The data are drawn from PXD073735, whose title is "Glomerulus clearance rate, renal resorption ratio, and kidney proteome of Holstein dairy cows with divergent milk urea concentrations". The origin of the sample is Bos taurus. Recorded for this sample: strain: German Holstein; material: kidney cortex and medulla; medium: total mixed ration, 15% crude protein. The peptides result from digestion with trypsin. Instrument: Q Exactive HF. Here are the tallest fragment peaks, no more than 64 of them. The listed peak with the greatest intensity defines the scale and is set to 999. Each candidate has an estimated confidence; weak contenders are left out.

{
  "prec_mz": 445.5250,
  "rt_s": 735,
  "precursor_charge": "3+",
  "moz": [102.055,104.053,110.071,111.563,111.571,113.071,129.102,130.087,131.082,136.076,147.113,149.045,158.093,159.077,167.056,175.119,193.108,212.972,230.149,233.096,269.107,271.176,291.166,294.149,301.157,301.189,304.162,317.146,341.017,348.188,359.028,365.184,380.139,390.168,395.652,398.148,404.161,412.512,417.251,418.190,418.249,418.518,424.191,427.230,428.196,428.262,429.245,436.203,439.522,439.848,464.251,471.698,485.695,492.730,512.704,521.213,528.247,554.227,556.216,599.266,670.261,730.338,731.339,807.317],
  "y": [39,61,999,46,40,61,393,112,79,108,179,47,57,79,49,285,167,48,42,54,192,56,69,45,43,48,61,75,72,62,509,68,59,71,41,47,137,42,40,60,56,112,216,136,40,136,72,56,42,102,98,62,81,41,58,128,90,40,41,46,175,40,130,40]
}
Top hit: HMETGNHYAM[Oxidation]K - 0.99
Modified residues: oxidation on M10 | Precursor mass error: -0.9 ppm | Share of listed intensity explained: 56% | Bonds covered: 8 of 10 | From protein: cAMP-dependent protein kinase catalytic subunit alpha (PRKACA, P00517) | Species: Bos taurus | Measured neutral mass: 1333.553 Da | Order not shown by the fragments: H1-M2, T4-G5
Ions assigned:
  102.055 Imm-E
  104.053 Imm-M
  110.071 Imm-H
  129.102 y1-H2O
  130.087 y1-NH3
  131.082 int(TG-CO)
  136.076 Imm-Y
  147.113 y1
  159.077 int(TG)
  230.149 y2-CH4SO
  269.107 b2
  294.149 y2
  301.189 y3-CH4SO
  365.184 y3
  380.139 b3-H2O
  395.652 b7-NH3^2
  398.148 b3
  404.161 b7^2
  424.191 precursor-CH4SO^3
  439.522 precursor-H2O^3
  439.848 precursor-NH3^3
  464.251 y4-CH4SO
  485.695 b8^2
  512.704 b9-NH3^2
  521.213 b9^2
  528.247 y4
  556.216 b5
  670.261 b6
  807.317 b7